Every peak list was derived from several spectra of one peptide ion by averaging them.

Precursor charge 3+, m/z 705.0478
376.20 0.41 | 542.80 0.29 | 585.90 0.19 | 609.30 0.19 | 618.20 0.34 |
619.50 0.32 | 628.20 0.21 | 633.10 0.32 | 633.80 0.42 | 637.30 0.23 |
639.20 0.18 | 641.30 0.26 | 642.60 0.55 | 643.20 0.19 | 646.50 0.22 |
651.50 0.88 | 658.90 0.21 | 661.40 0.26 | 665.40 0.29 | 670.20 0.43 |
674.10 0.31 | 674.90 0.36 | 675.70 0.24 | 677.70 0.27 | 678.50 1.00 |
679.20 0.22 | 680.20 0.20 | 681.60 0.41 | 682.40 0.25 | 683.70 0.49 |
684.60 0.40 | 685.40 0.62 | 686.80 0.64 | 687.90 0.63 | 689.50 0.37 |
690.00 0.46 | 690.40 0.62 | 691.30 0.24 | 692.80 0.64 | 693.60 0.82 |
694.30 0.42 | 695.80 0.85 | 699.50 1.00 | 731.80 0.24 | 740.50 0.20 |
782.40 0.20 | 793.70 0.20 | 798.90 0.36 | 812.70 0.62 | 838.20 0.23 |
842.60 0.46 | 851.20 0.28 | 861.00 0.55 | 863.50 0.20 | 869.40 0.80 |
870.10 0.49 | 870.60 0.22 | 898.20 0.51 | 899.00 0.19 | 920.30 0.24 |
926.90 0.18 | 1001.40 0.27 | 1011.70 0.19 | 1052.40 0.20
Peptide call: EALPHSTTLTSYLPLLGGSR, probability 90%
Modified residues: none | Chemical formula: C94H153N25O30 | Theoretical neutral mass: 2112.1215 Da | Protein: CTO1 family protein C17G9.12c (SPBC17G9.12c, Q9UUE0) | Species: Schizosaccharomyces pombe | Stretches of unproven order: E1-T7, L9-Y12, P14-L16, S19-R20
Peak labels:
| m/z | ion |
|---|---|
| 376.20 | y4 |
| 639.20 | y12 2+ |
| 651.50 | b12 2+ |
| 689.50 | y13 2+ |
| 699.50 | y7 |
| 812.70 | y8 |
| 869.40 | b16 2+ |
| 898.20 | b17 2+ |
| 926.90 | b18 2+ |

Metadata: Organism(s): Schizosaccharomyces pombe. The technique used to fragment the peptides was CID. Expect fragment mass errors of up to 0.5 m/z.